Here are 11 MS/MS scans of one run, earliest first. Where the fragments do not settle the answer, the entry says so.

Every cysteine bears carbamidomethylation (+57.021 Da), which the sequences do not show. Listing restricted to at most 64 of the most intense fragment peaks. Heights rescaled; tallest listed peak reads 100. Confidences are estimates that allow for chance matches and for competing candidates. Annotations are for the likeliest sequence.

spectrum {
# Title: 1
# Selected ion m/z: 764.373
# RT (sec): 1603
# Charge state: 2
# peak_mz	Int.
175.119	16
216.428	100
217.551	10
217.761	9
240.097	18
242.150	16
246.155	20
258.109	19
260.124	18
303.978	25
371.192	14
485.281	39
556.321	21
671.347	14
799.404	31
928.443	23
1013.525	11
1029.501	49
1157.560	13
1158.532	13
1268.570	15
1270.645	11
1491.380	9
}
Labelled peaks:
- 175.119: y1
- 246.155: y2
- 485.281: y5
- 556.321: y6
- 671.347: y7
- 799.404: y8
- 928.443: y9
- 1029.501: y10
- 1157.560: y11
- 1270.645: y12
- 258.109: b2
- 371.192: b3
- 240.097: b2-H2O
- 242.150: QL internal
First choice: EQLQTEQDAPAAAR
Confidence: 99%
Runners-up: nothing close

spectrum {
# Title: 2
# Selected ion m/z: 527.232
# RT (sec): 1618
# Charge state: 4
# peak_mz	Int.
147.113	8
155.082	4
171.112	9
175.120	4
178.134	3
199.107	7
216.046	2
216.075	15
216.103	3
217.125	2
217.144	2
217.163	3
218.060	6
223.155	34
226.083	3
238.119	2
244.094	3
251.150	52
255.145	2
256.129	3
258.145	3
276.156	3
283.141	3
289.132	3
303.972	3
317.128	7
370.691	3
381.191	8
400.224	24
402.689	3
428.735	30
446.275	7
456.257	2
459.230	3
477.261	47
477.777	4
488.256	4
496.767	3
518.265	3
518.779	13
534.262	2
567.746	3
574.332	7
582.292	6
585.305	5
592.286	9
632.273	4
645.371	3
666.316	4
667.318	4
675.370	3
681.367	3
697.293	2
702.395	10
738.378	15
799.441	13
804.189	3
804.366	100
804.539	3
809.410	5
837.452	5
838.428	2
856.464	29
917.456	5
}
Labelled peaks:
- 175.120: y1
- 381.191: y6++
- 567.746: y9++
- 632.273: y10++
- 456.257: b4
- 585.305: b5
- 289.132: y2-NH3
First choice: RLEGEEEEEEDPDRSMR
Confidence: 90%
Runners-up: nothing close
Probable co-eluting peptide: TPGPGAQSALR, 2+, precursor 527.79. Ions: b2 199.107, b3 256.129, y4 446.275, y5 574.332, y6 645.371, y7 702.395, y8 799.441, y9 856.464

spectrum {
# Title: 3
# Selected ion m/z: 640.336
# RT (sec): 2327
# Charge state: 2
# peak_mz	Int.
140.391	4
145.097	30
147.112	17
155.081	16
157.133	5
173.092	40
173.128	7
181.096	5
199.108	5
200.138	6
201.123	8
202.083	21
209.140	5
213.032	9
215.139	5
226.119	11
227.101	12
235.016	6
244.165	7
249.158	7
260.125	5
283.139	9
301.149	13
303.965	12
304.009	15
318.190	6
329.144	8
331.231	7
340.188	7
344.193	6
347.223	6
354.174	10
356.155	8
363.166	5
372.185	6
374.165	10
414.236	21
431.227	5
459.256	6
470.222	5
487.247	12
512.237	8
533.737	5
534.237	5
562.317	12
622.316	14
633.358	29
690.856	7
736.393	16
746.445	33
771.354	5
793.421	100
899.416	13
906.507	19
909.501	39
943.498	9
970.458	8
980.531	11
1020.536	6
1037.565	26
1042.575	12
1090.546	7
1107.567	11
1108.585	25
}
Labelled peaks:
- 147.112: y1
- 331.231: y3
- 340.188: y6++
- 736.393: y7
- 793.421: y8
- 906.507: y9
- 1020.536: y10
- 1107.567: y11
- 173.092: b2
- 260.125: b3
- 374.165: b4
- 487.247: b5
- 1090.546: y11-NH3
- 155.081: b2-H2O
- 356.155: b4-H2O
- 470.222: b5-NH3
- 145.097: a2
- 459.256: a5
- 372.185: SNIG internal
First choice: TASNIGGYNAAIK
Confidence: 99%
Runners-up: nothing close

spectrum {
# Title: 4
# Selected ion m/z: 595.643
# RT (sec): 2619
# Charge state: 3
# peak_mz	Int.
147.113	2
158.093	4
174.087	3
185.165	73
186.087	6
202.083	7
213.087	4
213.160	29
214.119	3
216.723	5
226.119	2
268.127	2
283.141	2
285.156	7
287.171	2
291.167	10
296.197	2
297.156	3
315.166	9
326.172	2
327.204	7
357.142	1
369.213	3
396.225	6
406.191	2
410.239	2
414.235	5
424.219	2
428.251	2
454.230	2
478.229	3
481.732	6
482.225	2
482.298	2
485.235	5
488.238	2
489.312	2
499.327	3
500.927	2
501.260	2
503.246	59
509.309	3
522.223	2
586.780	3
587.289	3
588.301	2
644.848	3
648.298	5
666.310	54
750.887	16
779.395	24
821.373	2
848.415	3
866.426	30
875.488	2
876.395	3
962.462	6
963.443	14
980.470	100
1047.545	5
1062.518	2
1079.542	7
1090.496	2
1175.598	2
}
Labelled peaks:
- 147.113: y1
- 489.312: y4
- 875.488: y8
- 1047.545: y10
- 1175.598: y11
- 588.301: y11++
- 644.848: y12++
- 750.887: y14++
- 500.927: y14+++
- 186.087: b2
- 285.156: b3
- 268.127: b3-NH3
- 158.093: a2
- 501.260: y14+++ 13C
First choice: NAVPDIQGDSEAVSVRK
Confidence: 90%
Runners-up: nothing close
Probable co-eluting peptide: QIQDAIDMEK, 2+, precursor 595.79. Ions: b4 485.235, y4 522.223, y7 821.373, y9 1062.518

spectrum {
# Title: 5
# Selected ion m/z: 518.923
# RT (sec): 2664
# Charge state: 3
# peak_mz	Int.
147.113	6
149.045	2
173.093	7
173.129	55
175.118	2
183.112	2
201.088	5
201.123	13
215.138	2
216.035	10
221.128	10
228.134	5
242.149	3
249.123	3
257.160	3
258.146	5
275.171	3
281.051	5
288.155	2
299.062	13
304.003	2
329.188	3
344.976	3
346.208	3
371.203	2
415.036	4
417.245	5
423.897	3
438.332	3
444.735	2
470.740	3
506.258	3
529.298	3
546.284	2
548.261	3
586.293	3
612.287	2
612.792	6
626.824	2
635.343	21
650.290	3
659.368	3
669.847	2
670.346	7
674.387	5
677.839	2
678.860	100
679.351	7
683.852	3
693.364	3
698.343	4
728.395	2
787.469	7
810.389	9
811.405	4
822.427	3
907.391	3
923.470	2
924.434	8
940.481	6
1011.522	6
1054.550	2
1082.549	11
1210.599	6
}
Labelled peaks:
- 147.113: y1
- 371.203: y3
- 677.839: y11++
- 201.088: b2
- 548.261: y9-H2O++
- 612.287: y10-H2O++
- 612.792: y10-NH3++
- 173.093: a2
First choice: AELQETDLFHHSK
Confidence: 90%
Runners-up: nothing close
Probable co-eluting peptide: TVSPDRLELEAAQK, 3+, precursor 519.62. Ions: b2 201.123, y2 275.171, b3 288.155, y3 346.208, y4 417.245, y5 546.284, y6 659.368

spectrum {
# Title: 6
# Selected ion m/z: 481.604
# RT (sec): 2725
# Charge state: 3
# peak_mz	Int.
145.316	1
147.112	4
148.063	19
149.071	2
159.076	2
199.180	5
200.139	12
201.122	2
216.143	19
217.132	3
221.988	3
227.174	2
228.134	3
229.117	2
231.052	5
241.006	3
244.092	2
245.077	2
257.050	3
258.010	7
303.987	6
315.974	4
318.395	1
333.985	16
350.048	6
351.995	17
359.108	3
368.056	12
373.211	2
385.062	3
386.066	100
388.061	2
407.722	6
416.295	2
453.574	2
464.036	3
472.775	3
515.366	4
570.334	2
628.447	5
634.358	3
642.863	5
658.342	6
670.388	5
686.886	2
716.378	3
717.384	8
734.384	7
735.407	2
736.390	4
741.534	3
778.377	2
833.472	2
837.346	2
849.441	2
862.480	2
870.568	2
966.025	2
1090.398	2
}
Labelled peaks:
- 147.112: y1
- 416.295: y3
- 515.366: y4
- 628.447: y5
- 741.534: y6
- 870.568: y7
- 642.863: y11++
- 159.076: b2
- 200.139: y3-NH3++
- 634.358: y11-NH3++
First choice: ASGNQDEILVIRK
Confidence: 90%
Runners-up: nothing close

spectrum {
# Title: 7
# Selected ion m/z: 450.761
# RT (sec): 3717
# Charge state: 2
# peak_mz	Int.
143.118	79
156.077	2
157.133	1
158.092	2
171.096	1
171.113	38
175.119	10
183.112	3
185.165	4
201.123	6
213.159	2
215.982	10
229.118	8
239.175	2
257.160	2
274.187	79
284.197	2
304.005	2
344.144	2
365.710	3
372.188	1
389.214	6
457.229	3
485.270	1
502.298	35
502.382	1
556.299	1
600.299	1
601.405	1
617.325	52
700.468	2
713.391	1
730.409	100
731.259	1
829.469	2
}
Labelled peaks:
- 175.119: y1
- 274.187: y2
- 389.214: y3
- 502.298: y4
- 617.325: y5
- 730.409: y6
- 365.710: y6++
- 171.113: b2
- 284.197: b3
- 158.092: y1-NH3
- 257.160: y2-NH3
- 372.188: y3-NH3
- 485.270: y4-NH3
- 600.299: y5-NH3
- 143.118: a2
- 185.165: VL-CO internal
- 201.123: LD-CO internal
- 213.159: VL internal
- 229.118: LD internal
- 344.144: DLD internal
- 457.229: LDLD internal
First choice: AVLDLDVR
Confidence: 99%
Runners-up: nothing close

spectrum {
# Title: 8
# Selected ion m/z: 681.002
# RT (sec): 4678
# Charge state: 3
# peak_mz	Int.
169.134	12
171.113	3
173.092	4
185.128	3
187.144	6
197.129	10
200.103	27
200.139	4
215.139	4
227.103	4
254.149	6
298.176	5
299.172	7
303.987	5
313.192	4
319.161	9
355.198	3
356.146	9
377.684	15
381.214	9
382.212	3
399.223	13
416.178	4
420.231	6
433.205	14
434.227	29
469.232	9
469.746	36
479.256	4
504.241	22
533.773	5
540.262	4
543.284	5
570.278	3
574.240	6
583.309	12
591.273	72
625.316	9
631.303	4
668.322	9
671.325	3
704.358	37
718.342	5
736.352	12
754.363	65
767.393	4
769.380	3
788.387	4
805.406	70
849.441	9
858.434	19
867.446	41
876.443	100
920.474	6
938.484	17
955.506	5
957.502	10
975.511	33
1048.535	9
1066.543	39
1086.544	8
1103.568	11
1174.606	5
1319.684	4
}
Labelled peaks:
- 858.434: y8
- 298.176: b3
- 867.446: b7
- 434.227: b7++
- 355.198: y3-H2O
- 849.441: b7-H2O
First choice: TVPERFHCVGGSVQNPEK
Confidence: 60%
Runners-up: something else - 40%

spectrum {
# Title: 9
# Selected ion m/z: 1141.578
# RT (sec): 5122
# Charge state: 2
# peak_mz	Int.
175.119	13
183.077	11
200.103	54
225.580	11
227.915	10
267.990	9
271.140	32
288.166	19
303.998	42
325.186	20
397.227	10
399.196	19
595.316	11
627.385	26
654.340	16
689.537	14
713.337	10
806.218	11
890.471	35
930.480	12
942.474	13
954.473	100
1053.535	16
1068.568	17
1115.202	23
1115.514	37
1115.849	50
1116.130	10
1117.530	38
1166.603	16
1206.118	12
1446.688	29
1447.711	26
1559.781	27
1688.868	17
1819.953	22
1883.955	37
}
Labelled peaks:
- 175.119: y1
- 954.473: y8
- 1117.530: y9
- 1446.688: y12
- 1559.781: y13
- 1883.955: y16
- 942.474: y16++
- 200.103: b2
- 271.140: b3
- 399.196: b4
- 595.316: b6
- 890.471: y8-CH4SO
- 1053.535: y9-CH4SO
- 1819.953: y16-CH4SO
- 183.077: b2-NH3
- 325.186: QPV internal
- 654.340: PVQLTD internal
First choice: AQAQPVQLTDLYPGM[+15.9949]TYTLR
Confidence: 90%
Runners-up: nothing close

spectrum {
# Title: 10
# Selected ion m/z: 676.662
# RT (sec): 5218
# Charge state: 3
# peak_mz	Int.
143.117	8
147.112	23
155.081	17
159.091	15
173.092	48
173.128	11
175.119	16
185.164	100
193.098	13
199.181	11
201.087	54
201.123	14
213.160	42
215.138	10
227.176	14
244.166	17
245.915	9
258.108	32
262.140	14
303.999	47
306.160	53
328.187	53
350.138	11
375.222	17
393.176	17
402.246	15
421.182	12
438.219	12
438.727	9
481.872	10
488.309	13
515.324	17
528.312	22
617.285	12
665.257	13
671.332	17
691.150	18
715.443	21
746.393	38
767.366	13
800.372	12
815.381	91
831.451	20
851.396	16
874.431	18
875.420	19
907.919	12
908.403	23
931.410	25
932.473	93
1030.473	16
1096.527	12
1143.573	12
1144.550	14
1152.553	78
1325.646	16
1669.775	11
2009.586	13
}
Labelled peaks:
- 175.119: y1
- 306.160: y2
- 421.182: y3
- 671.332: y5
- 800.372: y6
- 931.410: y7
- 1030.473: y8
- 1143.573: y9
- 815.381: y15++
- 908.403: y17++
- 213.160: b2
- 328.187: b3
- 185.164: a2
First choice: VLDAPGGGSMLVMEHLDMR
Confidence: 99%
Runners-up: nothing close

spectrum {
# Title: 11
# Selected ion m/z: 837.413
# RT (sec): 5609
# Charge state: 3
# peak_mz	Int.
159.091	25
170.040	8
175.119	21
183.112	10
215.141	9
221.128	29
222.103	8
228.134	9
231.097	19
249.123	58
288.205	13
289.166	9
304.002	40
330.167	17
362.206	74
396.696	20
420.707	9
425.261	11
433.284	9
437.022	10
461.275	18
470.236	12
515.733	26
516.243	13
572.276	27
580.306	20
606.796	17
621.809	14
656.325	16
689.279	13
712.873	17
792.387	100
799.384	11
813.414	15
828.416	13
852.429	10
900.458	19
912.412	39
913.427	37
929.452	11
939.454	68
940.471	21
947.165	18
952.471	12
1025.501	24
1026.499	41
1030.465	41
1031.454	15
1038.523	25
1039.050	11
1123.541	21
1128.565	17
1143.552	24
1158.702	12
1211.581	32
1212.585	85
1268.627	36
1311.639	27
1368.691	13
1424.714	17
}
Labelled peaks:
- 580.306: y5
- 792.387: y7
- 396.696: y7++
- 939.454: y8
- 470.236: y8++
- 1038.523: y9
- 1268.627: y11
- 215.141: b2
- 1030.465: b10
- 1143.552: b11
- 330.167: VTE internal
First choice: LTAQEACAQGLVTEVFPDGTFQK
Confidence: 90%
Runners-up: nothing close
Probable co-eluting peptide: TFLVWINEEDHLR, 2+, precursor 836.43. Ions: y1 175.119, b2 249.123, y2 288.205, b3 362.206, y3 425.261, b4 461.275, y7 912.412, y8 1025.501, y9 1211.581

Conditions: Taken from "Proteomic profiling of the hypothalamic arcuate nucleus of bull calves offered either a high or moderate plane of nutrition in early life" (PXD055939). Species: Bos taurus. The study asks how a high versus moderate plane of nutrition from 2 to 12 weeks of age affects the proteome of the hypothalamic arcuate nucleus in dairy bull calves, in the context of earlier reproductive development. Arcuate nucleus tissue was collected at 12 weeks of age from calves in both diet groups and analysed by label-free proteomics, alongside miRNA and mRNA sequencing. Proteolysis: trypsin. How were the spectra acquired? On Q Exactive HF, using HCD.